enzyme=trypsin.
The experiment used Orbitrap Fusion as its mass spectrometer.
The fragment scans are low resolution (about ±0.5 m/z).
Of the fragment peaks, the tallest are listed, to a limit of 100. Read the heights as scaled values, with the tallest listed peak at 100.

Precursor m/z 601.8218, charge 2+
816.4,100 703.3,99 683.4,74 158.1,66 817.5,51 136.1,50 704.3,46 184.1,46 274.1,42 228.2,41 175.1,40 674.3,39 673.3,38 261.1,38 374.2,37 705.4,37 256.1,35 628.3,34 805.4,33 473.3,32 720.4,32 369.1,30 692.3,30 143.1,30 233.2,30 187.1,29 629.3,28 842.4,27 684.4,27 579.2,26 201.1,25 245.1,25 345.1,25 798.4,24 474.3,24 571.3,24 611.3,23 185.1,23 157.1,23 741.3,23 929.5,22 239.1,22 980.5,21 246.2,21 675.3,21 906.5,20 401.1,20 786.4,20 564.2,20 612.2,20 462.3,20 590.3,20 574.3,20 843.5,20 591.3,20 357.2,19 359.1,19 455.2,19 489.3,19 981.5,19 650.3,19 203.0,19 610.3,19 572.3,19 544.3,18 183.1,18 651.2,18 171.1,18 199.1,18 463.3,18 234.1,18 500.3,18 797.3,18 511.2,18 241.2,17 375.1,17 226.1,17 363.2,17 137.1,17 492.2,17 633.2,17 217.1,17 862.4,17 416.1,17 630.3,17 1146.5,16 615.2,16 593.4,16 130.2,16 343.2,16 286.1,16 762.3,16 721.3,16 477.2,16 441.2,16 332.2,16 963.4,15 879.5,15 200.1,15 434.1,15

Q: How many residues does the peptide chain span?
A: Its length is 11 residues.

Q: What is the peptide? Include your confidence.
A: DGTILTLDAQR
Estimated confidence: high
Runners-up: none in contention

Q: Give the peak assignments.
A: 158.1 y1-NH3; 175.1 y1; 256.1 b3-H2O; 274.1 b3; 286.1 y2-NH3; 357.2 y3-NH3; 359.1 a4; 369.1 b4-H2O; 374.2 y3; 489.3 y4; 500.3 b5; 544.3 y10++; 703.3 y6; 704.3 y6 isotope; 798.4 y7-H2O; 816.4 y7; 817.5 y7 isotope; 929.5 y8

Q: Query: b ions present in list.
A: b3 and b5.

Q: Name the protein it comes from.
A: Pyruvate kinase (Tery_2926, Q110I2), residues 567 to 577.

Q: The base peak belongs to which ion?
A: Ion: y7. m/z: 816.4. Corresponds to the last 7 residues (LTLDAQR), charge 1+.